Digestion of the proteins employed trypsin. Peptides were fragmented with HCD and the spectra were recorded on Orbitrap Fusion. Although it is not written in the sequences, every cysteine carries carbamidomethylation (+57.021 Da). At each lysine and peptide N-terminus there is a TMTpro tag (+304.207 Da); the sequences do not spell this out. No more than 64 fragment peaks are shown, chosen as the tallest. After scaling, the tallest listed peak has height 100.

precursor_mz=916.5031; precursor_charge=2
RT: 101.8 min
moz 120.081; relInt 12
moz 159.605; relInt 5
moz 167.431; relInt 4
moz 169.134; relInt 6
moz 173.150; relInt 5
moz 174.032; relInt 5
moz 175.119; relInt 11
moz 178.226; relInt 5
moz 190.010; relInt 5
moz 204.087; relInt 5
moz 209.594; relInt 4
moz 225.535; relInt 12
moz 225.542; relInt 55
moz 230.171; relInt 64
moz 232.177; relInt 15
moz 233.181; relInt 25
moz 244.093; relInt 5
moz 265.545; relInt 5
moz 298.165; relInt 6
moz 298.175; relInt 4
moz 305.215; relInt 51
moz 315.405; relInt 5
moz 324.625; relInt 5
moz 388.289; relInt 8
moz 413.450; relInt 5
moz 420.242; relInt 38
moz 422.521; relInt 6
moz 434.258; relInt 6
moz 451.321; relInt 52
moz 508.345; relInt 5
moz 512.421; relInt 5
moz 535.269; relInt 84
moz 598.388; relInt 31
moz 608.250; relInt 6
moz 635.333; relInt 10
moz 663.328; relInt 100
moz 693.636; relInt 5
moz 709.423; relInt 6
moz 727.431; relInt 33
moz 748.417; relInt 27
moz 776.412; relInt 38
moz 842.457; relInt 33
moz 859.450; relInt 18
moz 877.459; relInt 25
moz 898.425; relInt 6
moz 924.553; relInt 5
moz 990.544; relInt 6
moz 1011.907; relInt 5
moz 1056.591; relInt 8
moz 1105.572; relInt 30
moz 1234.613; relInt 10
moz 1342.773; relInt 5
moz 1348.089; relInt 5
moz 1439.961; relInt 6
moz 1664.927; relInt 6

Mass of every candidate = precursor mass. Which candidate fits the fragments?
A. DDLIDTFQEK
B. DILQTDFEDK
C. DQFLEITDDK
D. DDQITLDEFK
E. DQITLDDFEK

D, DDQITLDEFK. Matched ions (b and y): 3 for A, 4 for B, 2 for C, 13 for D and 6 for E.

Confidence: 99%
Peak assignments: b3 = 663.33 | b2 = 535.27 | y1 = 451.32 | cleaved tag = 305.22 | b4 = 776.41 | b1 = 420.24 | y3 = 727.43 | y4 = 842.46 | y2 = 598.39 | b7 = 1105.57 | a4 = 748.42 | b5 = 877.46 | b5-H2O = 859.45 | F immonium = 120.08 | a3 = 635.33 | b8 = 1234.61 | y6 = 1056.59 | y3-H2O = 709.42 | b6 = 990.54 | internal DQ = 244.09